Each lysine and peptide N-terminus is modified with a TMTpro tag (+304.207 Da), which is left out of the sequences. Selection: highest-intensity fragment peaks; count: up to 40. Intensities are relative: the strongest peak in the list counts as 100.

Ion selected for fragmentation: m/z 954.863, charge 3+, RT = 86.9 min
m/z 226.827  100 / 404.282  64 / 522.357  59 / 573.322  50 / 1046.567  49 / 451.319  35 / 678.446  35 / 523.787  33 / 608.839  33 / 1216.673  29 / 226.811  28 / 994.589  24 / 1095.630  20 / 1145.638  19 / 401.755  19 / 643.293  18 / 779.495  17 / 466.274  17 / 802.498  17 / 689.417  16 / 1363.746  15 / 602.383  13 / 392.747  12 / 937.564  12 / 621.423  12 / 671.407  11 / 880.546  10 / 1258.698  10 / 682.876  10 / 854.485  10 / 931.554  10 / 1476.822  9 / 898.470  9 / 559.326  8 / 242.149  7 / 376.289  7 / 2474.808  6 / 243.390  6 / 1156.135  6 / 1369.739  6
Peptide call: VPTSLEDVAFLQYTGGTTGVAK [99%]
PTMs: only the fixed ones | Intensity explained: 59% | Backbone bonds with an ion: 19 of 21 | Measured neutral mass: 2861.567 Da | Order not fixed by the main ion series: P2-T3, E6-D7
Fragment ions:
* 242.149 = internal LQ
* 376.289 = a1
* 404.282 = b1
* 451.319 = y1
* 522.357 = y2
* 602.383 = b3
* 621.423 = y3
* 643.293 = internal PTSLED
* 671.407 = b4-H2O
* 678.446 = y4
* 689.417 = b4
* 779.495 = y5
* 802.498 = b5
* 880.546 = y6
* 937.564 = y7
* 994.589 = y8
* 1046.567 = b7
* 1095.630 = y9
* 1145.638 = b8
* 1216.673 = b9
* 1258.698 = y10
* 1363.746 = b10
* 1369.739 = y11-NH3
* 1476.822 = b11

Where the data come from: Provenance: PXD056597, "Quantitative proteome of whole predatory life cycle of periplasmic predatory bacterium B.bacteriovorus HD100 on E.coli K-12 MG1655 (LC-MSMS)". The biological source of the sample is Bdellovibrio bacteriovorus HD100. Experimental condition: strain: HD100 and K-12 MG1655; material: cell pellet; genotype: wild type; medium: Ca/HEPES buffer. Protein cleavage by trypsin. The instrument used was Orbitrap Fusion Lumos.